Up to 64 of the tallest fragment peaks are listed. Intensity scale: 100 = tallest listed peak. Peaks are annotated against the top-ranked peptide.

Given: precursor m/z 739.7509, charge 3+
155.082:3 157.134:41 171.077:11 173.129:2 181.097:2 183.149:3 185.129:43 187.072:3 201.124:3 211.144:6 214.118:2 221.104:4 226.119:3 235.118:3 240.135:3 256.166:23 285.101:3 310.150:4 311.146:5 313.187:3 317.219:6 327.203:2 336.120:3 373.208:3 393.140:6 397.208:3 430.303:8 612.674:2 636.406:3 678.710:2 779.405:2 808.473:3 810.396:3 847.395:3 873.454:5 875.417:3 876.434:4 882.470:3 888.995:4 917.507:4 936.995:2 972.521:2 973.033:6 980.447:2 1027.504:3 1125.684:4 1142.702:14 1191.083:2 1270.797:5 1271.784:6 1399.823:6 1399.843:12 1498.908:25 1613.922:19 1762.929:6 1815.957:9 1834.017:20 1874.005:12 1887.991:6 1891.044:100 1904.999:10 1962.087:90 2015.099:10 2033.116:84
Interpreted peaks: 157.134: a2, 185.129: b2, 256.166: b3, 313.187: internal-LAAG, 317.219: y3, 327.203: b4, 336.120: internal-GYD, 393.140: internal-GGYD, 430.303: y4, 888.995: y15²⁺, 917.507: y16²⁺, 973.033: y18-NH3²⁺, 1125.684: y10-NH3, 1142.702: y10, 1270.797: y11, 1399.843: y12, 1498.908: y13, 1613.922: y14, 1834.017: y16, 1874.005: y17-NH3, 1891.044: y17, 1962.087: y18, 2015.099: y19-H2O, 2033.116: y19
Plausible peptides:
  ALAAGGYDVEKNNSRIKLGLK [high]
Chemical formula: C97H165N29O30
Calculated mass: 2216.2277 Da
Intensity explained: 78%
Bonds covered: 12 of 20
Species: Homo sapiens
Measured neutral mass: 2216.231 Da
Order taken from the database: A1-L2, N12-K17, G19-K21

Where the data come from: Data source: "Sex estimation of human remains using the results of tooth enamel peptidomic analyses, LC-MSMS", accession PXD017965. The sample comes from Homo sapiens. Conditions of this sample: material: tooth enamel (archaeological remains). Peptides analyzed as is, no protease digest. Note that the instrument was Q Exactive.